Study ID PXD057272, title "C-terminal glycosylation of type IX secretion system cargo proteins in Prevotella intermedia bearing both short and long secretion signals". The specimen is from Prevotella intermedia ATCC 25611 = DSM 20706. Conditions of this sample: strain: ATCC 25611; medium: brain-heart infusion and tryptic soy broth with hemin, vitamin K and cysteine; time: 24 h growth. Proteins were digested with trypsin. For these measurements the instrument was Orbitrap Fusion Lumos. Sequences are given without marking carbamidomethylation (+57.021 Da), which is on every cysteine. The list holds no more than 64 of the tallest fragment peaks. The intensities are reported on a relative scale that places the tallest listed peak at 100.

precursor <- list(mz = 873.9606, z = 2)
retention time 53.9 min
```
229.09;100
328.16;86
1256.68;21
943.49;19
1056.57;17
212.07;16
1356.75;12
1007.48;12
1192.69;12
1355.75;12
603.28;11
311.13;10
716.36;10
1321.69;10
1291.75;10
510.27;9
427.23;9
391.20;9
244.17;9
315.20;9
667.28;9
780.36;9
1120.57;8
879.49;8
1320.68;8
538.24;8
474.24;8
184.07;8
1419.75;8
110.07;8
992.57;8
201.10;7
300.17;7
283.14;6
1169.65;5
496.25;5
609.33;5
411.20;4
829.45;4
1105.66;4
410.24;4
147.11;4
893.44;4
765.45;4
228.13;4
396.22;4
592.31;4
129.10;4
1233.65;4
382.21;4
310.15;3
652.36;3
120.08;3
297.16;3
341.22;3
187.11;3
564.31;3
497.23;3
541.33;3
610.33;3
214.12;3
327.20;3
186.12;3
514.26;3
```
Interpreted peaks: y1-H2O 129.10 | y1 147.11 | int(NV-CO) 186.12 | int(VS) 187.11 | a2 201.10 | b2-NH3 212.07 | int(NV) 214.12 | int(IN) 228.13 | b2 229.09 | y2 244.17 | a3 300.17 | b3-H2O 310.15 | b3-NH3 311.13 | y3-CH4SO 327.20 | b3 328.16 | int(LIN) 341.22 | y3 391.20 | b4 427.23 | y4-CH4SO 474.24 | b5-H2O 496.25 | b5-NH3 497.23 | b5 514.26 | y4 538.24 | y5-CH4SO 603.28 | b6-H2O 609.33 | y5 667.28 | y6-CH4SO 716.36 | y6 780.36 | y7-CH4SO 829.45 | y7 893.44 | y8-CH4SO 943.49 | y8 1007.48 | y9-CH4SO 1056.57 | y9 1120.57 | y10-CH4SO 1169.65 | y10 1233.65 | y11-CH4SO 1256.68 | y11 1320.68 | y11 isotope 1321.69 | y12-CH4SO 1355.75 | y12-CH4SO isotope 1356.75 | y12 1419.75
What it could be:
- NNVVSLINLLEM[+15.9949]M[+15.9949]PK: confident, 99%
PTMs: oxidation on M12 and oxidation on M13
Calculated mass: 1745.9056 Da
Explained intensity: 80%
Bond coverage: 13 of 14
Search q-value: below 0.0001
Organism: Prevotella intermedia
Measured neutral mass: 1745.907 Da